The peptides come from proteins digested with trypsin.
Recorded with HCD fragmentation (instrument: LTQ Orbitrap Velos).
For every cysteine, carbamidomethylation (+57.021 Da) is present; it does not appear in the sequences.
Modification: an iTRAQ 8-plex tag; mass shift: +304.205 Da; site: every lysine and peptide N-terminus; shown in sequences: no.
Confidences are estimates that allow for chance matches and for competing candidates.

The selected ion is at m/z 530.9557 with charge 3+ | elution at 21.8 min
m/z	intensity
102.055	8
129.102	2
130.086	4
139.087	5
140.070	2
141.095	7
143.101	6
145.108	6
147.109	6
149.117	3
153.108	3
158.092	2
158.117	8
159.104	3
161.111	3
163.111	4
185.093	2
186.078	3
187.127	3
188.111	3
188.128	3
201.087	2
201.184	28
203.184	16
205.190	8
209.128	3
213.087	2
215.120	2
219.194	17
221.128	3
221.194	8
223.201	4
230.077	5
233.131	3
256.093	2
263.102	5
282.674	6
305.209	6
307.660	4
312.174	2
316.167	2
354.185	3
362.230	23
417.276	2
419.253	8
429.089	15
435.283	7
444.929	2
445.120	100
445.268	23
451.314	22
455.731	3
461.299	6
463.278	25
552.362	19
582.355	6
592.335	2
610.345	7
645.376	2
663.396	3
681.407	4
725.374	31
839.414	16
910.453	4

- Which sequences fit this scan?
  - GTFDNAETK (prob. 99%)

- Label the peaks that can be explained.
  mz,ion
725.37,b4
463.28,b2
445.27,b2-18
362.23,b1
451.31,y1
552.36,y2
839.41,b5
102.06,immonium E
610.35,b3
435.28,a2
582.36,a3
305.21,tag ion
681.41,y3
910.45,b6
663.40,y3-18
592.34,b3-18

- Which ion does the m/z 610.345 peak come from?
  Identity of m/z 610.345: b3 - the first 3 residues (GTF), charge 1+.

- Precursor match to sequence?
  Since the calculated m/z is 530.9576, the error works out to -3.6 ppm.

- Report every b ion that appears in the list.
  b1, b2, b3, b4, b5 and b6.

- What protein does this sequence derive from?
  Cytoplasmic dynein 1 heavy chain 1 (Dync1h1, P38650, Rattus norvegicus), residues 1089 to 1097 (other genes whose proteins hold it: 1).